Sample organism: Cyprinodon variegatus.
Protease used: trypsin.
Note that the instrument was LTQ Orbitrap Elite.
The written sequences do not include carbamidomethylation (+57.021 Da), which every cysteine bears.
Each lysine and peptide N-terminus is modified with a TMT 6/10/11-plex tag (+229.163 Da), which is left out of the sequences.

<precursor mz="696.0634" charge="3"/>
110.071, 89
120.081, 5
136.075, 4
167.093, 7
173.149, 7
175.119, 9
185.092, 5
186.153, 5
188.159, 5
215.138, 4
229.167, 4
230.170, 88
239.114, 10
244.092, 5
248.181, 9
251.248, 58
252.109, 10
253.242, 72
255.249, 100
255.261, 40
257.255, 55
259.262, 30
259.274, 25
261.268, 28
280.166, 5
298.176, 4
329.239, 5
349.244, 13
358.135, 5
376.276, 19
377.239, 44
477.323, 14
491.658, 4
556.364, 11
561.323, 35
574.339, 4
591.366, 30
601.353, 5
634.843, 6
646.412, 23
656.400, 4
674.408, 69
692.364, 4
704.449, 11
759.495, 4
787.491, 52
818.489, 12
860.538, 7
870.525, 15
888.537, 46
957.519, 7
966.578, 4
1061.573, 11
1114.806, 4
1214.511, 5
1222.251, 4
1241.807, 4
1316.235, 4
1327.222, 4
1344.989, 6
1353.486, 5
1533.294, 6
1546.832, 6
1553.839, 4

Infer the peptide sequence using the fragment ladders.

For the precursor at m/z 696.0634 in charge state 3+, the neutral mass is 2085.168 Da.

With water plus a proton (19.018) as the starting point, the y ladder from the C-terminus reads:
y1 376.276: +357.258 = K(+229.16)
y2 477.323: +101.047 = T
y3 591.366: +114.043 = N
y4 704.449: +113.083 = L/I
y5 818.489: +114.040 = N
y7 1061.573: +243.084 = a gap that fits D + Q, or E + N, or G + W (order open)
Remainder from the last y ion to MH+: 1024.60 = a gap of unknown composition

The b-ion series, read from the N-terminus, with a start of 1.007 (one proton):
b1 377.239: +376.232 = F with the terminal +229.16
b3 561.323: +184.084 = a gap that fits P + S (order open)
b4 674.408: +113.085 = L/I
b5 787.491: +113.083 = L/I
b6 888.537: +101.046 = T

Between the cleavages of b 888.537 and y 1061.573, by the precursor mass: 137.07 = H

Sequence with mass gaps: F{184.084}LLTH{243.084}NLNTK. Leu and Ile weigh the same, so both are written L.

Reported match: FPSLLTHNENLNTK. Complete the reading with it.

PS accounts for the 184.084 gap (calc. 184.085).
NE accounts for the 243.084 gap (calc. 243.086).
Its calculated mass is 2085.162 Da, and the precursor gives 2085.168.

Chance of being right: 0.99
Annotated peaks:
immonium H	110.071
intact tag	230.170
b4	674.408
b5	787.491
b6	888.537
b1	377.239
b3	561.323
y3	591.366
a4	646.412
y1	376.276
b6-H2O	870.525
y2	477.323
a1	349.244
y5	818.489
y4	704.449
y7	1061.573
a6	860.538
b9^2+	634.843
PSL-H2O internal	280.166
immonium F	120.081
NEN internal	358.135
PSL internal	298.176
y3-NH3	574.339
a5	759.495
b4-H2O	656.400